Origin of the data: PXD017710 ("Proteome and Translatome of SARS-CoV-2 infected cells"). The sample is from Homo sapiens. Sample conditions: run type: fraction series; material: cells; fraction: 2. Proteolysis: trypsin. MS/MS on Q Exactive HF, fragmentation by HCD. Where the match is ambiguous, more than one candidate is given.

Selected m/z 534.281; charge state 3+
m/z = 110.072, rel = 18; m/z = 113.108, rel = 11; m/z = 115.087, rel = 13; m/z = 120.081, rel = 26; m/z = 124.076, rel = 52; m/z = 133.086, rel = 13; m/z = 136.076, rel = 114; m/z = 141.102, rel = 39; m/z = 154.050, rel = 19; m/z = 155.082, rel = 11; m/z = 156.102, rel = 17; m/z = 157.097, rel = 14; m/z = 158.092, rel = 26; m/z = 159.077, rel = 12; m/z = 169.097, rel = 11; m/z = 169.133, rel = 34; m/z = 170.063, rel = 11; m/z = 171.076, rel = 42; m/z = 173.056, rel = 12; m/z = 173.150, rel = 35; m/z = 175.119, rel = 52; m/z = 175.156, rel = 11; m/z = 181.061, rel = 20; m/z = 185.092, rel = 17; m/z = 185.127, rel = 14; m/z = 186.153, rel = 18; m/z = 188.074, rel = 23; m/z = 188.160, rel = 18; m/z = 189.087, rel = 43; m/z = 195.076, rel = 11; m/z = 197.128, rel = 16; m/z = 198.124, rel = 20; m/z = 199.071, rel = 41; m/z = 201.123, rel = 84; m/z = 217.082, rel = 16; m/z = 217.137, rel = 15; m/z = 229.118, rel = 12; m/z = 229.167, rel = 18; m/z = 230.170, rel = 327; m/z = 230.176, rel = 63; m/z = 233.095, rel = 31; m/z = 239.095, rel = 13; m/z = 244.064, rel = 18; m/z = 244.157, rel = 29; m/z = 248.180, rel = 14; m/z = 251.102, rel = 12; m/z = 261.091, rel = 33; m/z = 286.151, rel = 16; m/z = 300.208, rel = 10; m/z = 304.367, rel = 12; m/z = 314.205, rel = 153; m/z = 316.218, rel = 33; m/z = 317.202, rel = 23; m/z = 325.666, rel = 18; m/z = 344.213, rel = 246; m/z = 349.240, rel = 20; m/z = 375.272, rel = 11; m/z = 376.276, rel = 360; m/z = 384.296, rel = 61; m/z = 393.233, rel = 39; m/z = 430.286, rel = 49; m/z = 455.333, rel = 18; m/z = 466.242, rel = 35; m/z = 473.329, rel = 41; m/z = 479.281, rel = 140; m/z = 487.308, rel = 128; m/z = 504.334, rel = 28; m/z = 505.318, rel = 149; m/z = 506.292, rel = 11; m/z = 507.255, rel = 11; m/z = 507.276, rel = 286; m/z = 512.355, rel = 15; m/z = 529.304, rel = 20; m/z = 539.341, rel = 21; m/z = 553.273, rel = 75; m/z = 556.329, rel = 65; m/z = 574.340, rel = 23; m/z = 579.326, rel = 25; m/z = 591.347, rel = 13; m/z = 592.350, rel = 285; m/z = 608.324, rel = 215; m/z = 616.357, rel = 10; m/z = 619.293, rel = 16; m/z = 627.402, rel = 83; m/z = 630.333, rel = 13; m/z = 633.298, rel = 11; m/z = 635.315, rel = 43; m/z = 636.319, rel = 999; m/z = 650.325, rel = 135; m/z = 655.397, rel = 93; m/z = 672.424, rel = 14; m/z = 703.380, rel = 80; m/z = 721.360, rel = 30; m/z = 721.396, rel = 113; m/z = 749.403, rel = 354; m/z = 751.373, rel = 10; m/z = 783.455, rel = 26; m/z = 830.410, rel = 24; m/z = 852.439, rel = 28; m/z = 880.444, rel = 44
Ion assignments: 376.28 [y1], 505.32 [y2], 592.35 [y3], 721.40 [y4], 852.44 [y5], 344.21 [b1], 507.28 [b2], 636.32 [b3], 749.40 [b4], 880.44 [b5], 487.31 [y2-H2O], 244.16 [y2-H2O^2+], 574.34 [y3-H2O], 703.38 [y4-H2O], 619.29 [b3-NH3], 316.22 [a1], 479.28 [a2], 608.32 [a3], 189.09 [int(ES-CO)], 199.07 [int(ES-H2O)], 217.08 [int(ES)], 233.10 [int(ME-CO)], 261.09 [int(ME)], 136.08 [Y immonium], 230.17 [cleaved tag]
Potential peptides:
1. [TMT6plex]-NYELMESEK[TMT6plex] | 99%
Calculated monoisotopic mass: 1599.8220 Da
Intensity explained: 66%
Backbone bonds with an ion: 8 of 8
Protein match: Erlin-2 (ERLIN2, O94905)